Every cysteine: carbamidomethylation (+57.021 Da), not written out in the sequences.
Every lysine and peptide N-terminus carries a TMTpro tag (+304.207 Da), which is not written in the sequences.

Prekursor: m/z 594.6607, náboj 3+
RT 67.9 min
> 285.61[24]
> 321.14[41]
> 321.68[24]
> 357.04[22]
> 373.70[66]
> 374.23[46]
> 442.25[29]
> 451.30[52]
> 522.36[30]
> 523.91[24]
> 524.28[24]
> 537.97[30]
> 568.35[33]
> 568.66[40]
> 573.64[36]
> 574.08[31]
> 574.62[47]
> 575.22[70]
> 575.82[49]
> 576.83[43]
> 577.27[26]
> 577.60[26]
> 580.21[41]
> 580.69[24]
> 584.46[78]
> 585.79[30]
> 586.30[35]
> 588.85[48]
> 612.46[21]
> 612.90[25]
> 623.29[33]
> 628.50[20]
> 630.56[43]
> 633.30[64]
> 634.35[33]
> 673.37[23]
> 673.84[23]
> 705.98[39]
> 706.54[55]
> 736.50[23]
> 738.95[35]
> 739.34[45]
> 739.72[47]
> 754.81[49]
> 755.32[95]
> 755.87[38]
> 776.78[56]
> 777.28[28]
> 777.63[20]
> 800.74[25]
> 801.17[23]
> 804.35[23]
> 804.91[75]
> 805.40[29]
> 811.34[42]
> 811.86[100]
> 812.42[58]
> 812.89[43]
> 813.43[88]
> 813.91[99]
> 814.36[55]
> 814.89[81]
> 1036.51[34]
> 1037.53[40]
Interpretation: LRGDNGEIWYVR
Posterior probability: 0.90
Not ruled out: none
Formula: C74[13C]7H125N21[15N]2O22
Theoretical neutral mass: 1780.9545 Da
Intensity explained: 17%
Order not shown by the fragments: L1-D4, N5-E7
Peaks accounted for: 623.29 is y4 | 736.50 is y5 | 1036.51 is y8 | 373.70 is b4++ | 523.91 is b7++ | 580.21 is b8++ | 673.37 is b9++ | 755.32 is b10++ | 804.91 is b11++ | 588.85 is parent-H2O+++

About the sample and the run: Species: Streptomyces formicae. Sample conditions: material: whole-cell biomass; medium: SFM agar; time: 5 days growth. The digest was prepared with trypsin. Tandem mass spectra were obtained on Orbitrap Eclipse by means of CID fragmentation. Fragment m/z values are accurate only to about 0.5.